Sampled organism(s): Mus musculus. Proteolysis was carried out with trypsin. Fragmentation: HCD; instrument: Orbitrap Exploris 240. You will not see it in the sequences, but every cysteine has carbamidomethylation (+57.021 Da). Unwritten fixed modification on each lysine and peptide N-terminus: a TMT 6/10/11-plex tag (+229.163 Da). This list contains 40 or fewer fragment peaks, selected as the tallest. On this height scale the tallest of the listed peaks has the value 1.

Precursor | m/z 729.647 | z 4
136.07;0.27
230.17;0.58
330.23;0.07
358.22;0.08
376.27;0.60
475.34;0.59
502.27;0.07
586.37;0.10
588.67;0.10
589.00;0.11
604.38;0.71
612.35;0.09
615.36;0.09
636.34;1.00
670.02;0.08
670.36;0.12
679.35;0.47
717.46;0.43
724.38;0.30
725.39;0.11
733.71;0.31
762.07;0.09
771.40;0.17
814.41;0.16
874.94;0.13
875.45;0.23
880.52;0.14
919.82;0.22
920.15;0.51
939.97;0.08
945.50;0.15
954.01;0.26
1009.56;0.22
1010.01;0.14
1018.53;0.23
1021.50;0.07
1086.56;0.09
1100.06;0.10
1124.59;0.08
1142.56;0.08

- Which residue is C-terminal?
  K, lysine.

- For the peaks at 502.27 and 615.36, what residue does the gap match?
  The distance between the peaks is 113.09, which fits the residue mass of leucine or isoleucine (L/I), 113.08.

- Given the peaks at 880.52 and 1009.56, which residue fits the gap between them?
  The residue matching the gap of 129.04 is glutamate (E), residue mass 129.04.

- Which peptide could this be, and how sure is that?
  QSGLGREGSKYGIDEYLEVK [0.99]

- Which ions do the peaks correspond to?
  636.34 is b14+++, 604.38 is y3+, 376.27 is y1+, 475.34 is y2+, 230.17 is tag ion, 679.35 is b15+++, 717.46 is y4+, 733.71 is b16+++, 136.07 is Y immonium, 954.01 is b14++, 1018.53 is b15++, 1009.56 is y6+, 771.40 is b17+++, 814.41 is b18+++, 945.50 is b14-NH3++, 1010.01 is b15-NH3++, 880.52 is y5+, 725.39 is p-NH3++++, 586.37 is y3-H2O+, 1100.06 is b16++, 615.36 is b4+, 1124.59 is y7+, 358.22 is b1+, 330.23 is a1+, 502.27 is b3+

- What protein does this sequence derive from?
  Succinate-semialdehyde dehydrogenase, mitochondrial (Aldh5a1, Q8BWF0), residues 497 to 516.

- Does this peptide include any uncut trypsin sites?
  2 skipped, after R6 and K10.

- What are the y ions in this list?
  y1, y2, y3, y4, y5, y6 and y7.

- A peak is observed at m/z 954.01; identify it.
  The ion observed at m/z 954.01 is b14++. It represents the first 14 residues (QSGLGREGSKYGID), charge 2+.